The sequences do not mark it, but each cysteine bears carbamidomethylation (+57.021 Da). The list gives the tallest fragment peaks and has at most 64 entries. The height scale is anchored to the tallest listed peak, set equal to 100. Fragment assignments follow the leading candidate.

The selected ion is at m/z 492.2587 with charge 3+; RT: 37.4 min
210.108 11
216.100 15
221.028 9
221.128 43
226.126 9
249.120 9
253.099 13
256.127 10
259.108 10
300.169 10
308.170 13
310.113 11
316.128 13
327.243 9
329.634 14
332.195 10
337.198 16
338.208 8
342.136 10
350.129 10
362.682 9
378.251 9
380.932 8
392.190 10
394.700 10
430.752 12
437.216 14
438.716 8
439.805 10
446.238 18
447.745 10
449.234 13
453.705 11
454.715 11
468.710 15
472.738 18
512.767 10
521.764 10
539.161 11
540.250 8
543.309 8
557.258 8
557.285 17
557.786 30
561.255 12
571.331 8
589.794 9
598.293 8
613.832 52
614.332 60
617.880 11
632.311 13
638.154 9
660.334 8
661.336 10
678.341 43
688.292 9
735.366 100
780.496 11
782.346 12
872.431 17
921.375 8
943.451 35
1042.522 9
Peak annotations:
ion	m/z
y6	678.341
y7	735.366
y8	872.431
y9	943.451
y10	1042.522
y10^2	521.764
y11^2	557.285
y12^2	613.832
b2	249.120
a2	221.128
internal-VAH	308.170
internal-FLA	332.195
y12^2 iso1	614.332
Best hit: TFLAVAHGAGMLMR [high, 99%]
Mods: none
Chemical formula: C65H107N19O16S2
Calculated monoisotopic mass: 1473.7585 Da
Mass error: -2.8 ppm
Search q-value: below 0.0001
From protein: PhoH-like protein (phoH, A0A0H3C556)
Precursor neutral mass: 1473.754 Da
Order not shown by the fragments: T1-F2, A9-R14

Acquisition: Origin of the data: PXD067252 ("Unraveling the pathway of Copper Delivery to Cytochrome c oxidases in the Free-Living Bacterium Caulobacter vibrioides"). The biological source of the sample is Caulobacter vibrioides NA1000. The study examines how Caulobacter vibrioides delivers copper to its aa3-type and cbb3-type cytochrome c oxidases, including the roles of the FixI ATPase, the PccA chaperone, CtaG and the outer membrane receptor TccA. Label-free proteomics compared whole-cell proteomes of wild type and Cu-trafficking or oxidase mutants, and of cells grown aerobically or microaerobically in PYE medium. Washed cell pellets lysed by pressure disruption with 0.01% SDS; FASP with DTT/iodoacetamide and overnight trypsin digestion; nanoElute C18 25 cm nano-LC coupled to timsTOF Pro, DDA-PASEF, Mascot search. The sample: strain: NA1000; material: whole cells. The protease used was trypsin. Analysis was carried out on timsTOF Pro.